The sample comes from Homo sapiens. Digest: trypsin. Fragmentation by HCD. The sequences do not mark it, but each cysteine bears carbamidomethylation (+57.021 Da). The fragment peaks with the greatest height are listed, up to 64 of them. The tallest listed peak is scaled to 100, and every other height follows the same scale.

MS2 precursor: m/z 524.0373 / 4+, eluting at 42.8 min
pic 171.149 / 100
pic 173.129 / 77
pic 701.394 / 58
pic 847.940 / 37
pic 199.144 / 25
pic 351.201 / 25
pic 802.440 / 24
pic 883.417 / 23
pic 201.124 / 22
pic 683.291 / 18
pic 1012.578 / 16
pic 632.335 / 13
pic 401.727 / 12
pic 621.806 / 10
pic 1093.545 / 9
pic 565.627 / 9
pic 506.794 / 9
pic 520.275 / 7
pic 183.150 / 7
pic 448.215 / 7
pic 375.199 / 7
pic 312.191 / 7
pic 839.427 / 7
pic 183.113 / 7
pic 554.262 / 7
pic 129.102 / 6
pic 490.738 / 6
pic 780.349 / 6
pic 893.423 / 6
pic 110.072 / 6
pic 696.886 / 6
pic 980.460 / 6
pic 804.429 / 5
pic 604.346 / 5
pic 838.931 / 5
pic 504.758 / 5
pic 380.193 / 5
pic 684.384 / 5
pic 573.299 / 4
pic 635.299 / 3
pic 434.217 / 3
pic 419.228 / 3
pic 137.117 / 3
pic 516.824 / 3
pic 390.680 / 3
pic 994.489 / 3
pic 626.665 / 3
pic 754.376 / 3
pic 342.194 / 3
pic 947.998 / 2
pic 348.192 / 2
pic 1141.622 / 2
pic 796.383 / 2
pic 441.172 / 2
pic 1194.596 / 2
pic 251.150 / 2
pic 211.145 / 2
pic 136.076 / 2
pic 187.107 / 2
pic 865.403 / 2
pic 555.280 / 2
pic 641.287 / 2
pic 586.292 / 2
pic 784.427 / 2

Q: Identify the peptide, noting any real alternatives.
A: VVSISSEHLEPITPTKNNK, near certain

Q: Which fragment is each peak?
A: 110.072 [imm(H)], 129.102 [y1-H2O], 171.149 [a2], 173.129 [internal SI-CO], 183.113 [internal SI-H2O], 183.150 [internal PI-CO], 187.107 [internal VS], 199.144 [b2], 201.124 [internal SI], 211.145 [internal PI], 251.150 [internal HL], 312.191 [internal PIT], 342.194 [y6-H2O(2+)], 351.201 [y6(2+)], 375.199 [y3], 380.193 [internal EHL], 401.727 [y7(2+)], 441.172 [internal SSEH], 506.794 [y9(2+)], 565.627 [y15(3+)], 604.346 [y5], 632.335 [y17(3+)], 701.394 [y6], 784.427 [y7-H2O], 802.440 [y7], 804.429 [y14(2+)], 838.931 [y15-H2O(2+)], 839.427 [b8], 847.940 [y15(2+)], 947.998 [y17(2+)], 1012.578 [y9], 1141.622 [y10]

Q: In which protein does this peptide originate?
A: Transcription elongation factor SPT5 (SUPT5H, O00267), residues 1022 to 1040.

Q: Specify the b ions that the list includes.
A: b2 and b8.

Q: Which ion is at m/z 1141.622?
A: The peak at m/z 1141.622 is the ion y10, which here means the last 10 residues (EPITPTKNNK), charge 1+.